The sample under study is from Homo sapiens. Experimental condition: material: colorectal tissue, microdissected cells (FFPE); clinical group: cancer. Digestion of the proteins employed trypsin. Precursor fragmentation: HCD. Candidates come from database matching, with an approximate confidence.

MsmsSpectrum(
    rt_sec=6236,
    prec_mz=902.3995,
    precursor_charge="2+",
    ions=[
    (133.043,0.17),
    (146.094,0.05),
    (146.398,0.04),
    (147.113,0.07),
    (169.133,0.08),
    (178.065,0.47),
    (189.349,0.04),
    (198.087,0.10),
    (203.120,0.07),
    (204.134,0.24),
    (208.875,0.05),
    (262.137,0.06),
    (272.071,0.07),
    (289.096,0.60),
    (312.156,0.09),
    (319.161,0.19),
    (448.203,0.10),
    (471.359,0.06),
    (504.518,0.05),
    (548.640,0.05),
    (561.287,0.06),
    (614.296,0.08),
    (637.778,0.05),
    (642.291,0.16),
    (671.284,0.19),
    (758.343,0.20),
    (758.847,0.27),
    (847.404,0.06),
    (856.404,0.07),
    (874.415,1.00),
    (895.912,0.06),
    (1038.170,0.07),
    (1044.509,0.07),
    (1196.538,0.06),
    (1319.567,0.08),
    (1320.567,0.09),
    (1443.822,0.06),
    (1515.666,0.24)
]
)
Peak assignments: y1 +K 147.113, y2 +G 204.134, y3 +N(deam) 319.161, y4 +E 448.203, y5 +I 561.287, y8 +PES 874.415, y12 1319.567, b2 +C(cam)Q 289.096, y8-18 856.404, b2-17 272.071, a1 133.043, internal PVD 312.156, internal PVDC(cam)GI 642.291, internal PESIEN(deam) 671.284, y12 13C 1320.567
Best match: C(cam)QPVDC(cam)GIPESIEN(deam)GK (prob. 99%)
Explained intensity: 58%
Bonds covered: 8 of 15
Protein match: Complement C1s subcomponent (C1S, P09871)
Organism: Homo sapiens